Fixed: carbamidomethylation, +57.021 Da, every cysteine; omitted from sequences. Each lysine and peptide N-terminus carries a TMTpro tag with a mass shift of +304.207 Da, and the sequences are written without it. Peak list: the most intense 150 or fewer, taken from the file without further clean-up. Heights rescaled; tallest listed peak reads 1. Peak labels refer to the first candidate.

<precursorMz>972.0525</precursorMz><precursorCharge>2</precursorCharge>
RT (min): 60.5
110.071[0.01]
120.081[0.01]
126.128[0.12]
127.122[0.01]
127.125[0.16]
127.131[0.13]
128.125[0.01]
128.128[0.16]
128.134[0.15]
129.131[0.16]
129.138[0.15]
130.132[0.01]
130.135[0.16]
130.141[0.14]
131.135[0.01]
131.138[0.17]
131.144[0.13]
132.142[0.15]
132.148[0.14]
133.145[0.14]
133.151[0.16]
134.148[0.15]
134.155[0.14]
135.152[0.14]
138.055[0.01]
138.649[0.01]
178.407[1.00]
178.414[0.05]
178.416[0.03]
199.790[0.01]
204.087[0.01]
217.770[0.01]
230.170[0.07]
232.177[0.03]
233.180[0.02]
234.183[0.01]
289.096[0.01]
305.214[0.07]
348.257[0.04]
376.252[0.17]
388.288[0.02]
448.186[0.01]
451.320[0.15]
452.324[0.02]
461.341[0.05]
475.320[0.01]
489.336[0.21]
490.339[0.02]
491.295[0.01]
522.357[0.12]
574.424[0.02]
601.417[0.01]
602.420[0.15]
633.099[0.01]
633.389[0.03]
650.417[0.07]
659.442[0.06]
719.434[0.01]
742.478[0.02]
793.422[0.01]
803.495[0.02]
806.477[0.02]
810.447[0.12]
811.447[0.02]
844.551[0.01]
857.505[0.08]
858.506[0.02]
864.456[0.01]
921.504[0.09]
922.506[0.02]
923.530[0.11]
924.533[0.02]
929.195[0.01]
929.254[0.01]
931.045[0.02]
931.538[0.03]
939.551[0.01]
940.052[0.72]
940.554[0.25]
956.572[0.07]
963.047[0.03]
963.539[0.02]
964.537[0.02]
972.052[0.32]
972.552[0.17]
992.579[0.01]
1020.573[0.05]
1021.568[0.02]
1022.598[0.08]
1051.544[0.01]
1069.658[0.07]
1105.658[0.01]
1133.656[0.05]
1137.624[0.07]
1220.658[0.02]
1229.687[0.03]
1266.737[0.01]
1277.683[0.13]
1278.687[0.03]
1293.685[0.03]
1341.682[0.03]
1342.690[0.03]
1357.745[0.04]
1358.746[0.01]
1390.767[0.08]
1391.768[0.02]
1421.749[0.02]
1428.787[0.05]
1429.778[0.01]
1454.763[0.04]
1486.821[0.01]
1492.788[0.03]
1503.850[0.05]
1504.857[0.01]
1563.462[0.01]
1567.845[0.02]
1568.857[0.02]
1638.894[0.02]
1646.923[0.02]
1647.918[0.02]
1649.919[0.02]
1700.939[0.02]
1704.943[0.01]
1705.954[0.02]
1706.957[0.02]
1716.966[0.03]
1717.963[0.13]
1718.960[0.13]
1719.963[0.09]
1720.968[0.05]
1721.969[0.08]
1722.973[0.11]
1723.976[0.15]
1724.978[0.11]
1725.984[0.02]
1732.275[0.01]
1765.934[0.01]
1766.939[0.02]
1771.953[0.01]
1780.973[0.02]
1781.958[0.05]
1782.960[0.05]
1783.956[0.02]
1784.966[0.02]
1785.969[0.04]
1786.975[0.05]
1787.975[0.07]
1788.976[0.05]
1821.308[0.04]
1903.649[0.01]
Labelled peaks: 451.320 -> y1, 522.357 -> y2, 650.417 -> y3, 810.447 -> y4, 923.530 -> y5, 1022.598 -> y6, 1137.624 -> y7, 1341.682 -> y9, 1454.763 -> y10, 1567.845 -> y11, 376.252 -> b1, 489.336 -> b2, 602.420 -> b3, 659.442 -> b4, 806.477 -> b5, 921.504 -> b6, 1020.573 -> b7, 1133.656 -> b8, 1293.685 -> b9, 1421.749 -> b10, 1492.788 -> b11, 633.389 -> y3-NH3, 793.422 -> y4-NH3, 1220.658 -> y8-CH4SO, 1277.683 -> y9-CH4SO, 1390.767 -> y10-CH4SO, 1503.850 -> y11-CH4SO, 742.478 -> b5-CH4SO, 857.505 -> b6-CH4SO, 956.572 -> b7-CH4SO, 1069.658 -> b8-CH4SO, 1229.687 -> b9-CH4SO, 1357.745 -> b10-CH4SO, 1428.787 -> b11-CH4SO, 348.257 -> a1, 461.341 -> a2, 574.424 -> a3, 992.579 -> a7, 1105.658 -> a8, 940.052 -> precursor-CH4SO(2+), 963.047 -> precursor-H2O(2+), 972.052 -> precursor(2+), 305.214 -> intact tag, 126.128 -> reporter, 127.122 -> reporter, 127.125 -> reporter, 127.131 -> reporter, 128.125 -> reporter, 128.128 -> reporter, 128.134 -> reporter, 129.131 -> reporter, 129.138 -> reporter, 130.132 -> reporter, 130.135 -> reporter, 130.141 -> reporter, 131.135 -> reporter, 131.138 -> reporter, 131.144 -> reporter, 132.142 -> reporter, 132.148 -> reporter, 133.145 -> reporter, 133.151 -> reporter, 134.148 -> reporter, 134.155 -> reporter, 135.152 -> reporter, 452.324 -> y1 iso1, 490.339 -> b2 iso1, 811.447 -> y4 iso1, 858.506 -> b6-CH4SO iso1, 922.506 -> b6 iso1, 924.533 -> y5 iso1, 940.554 -> precursor-CH4SO(2+) iso1, 972.552 -> precursor(2+) iso1, 1021.568 -> b7 iso1, 1278.687 -> y9-CH4SO iso1, 1342.690 -> y9 iso1, 1358.746 -> b10-CH4SO iso1, 1391.768 -> y10-CH4SO iso1, 1504.857 -> y11-CH4SO iso1, 1568.857 -> y11 iso1
Suggested sequence: AILGM(ox)DVLCQAK
Conf.: almost certain
Other possibilities: nothing close
Modifications: oxidation on M5 | Precursor mass error: +1.4 ppm | Intensity explained: 69% | Cleavages seen: 11 of 11 | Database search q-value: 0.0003 | Specificity: one end was not made by the enzyme | Order taken from the database: none

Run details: Sample from Homo sapiens. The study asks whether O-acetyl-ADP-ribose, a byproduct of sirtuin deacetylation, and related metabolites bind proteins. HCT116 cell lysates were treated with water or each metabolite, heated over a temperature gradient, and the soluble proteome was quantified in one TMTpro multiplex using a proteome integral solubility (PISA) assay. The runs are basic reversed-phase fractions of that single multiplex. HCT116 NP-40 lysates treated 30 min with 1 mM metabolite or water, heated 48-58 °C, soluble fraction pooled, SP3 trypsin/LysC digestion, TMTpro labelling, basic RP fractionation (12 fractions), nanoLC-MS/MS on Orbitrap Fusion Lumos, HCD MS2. Protein digestion was performed with trypsin. The peptide ions were fragmented by HCD; the mass spectrometer was Orbitrap Fusion Lumos.